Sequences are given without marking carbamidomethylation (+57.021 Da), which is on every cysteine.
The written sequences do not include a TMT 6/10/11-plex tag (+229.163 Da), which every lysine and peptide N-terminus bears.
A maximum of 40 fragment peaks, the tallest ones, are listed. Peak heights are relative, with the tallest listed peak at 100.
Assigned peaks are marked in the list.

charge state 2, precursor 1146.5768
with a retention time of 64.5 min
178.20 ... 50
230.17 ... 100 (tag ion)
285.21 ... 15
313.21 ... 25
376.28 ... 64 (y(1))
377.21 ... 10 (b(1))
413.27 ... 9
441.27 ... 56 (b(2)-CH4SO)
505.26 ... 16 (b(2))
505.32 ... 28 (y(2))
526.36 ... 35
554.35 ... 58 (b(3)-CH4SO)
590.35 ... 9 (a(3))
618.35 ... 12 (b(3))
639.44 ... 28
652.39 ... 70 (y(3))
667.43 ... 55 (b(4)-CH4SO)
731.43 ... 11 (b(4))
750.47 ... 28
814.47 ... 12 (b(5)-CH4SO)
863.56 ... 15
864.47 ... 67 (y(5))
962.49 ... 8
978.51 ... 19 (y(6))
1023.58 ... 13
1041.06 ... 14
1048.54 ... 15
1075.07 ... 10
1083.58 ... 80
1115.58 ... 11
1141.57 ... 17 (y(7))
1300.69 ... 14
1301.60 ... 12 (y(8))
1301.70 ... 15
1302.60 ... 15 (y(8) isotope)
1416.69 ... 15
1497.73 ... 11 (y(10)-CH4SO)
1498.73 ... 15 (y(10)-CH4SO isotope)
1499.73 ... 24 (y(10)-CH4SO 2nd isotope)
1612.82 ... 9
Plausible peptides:
1) M(ox)QLIM(ox)LCYNPDFEK - near certain
Calculated monoisotopic mass: 2291.1406 Da; Precursor error: -0.7 ppm; Explained intensity: 62%; Bonds covered: 11 of 13; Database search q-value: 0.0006; Source protein: Glutathione S-transferase Mu 1 (Gstm1, P10649); Organism: Mus musculus; Residues the ladder does not order: M5-L6, P10-D11

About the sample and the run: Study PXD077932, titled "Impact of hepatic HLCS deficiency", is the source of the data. The origin of the sample is Mus musculus. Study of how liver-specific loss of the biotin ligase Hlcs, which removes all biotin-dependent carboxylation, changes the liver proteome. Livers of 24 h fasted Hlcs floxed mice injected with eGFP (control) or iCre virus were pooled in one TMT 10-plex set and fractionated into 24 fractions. Protease for the digest: trypsin. Instrument used: Orbitrap Fusion Lumos. Fragmentation used: HCD.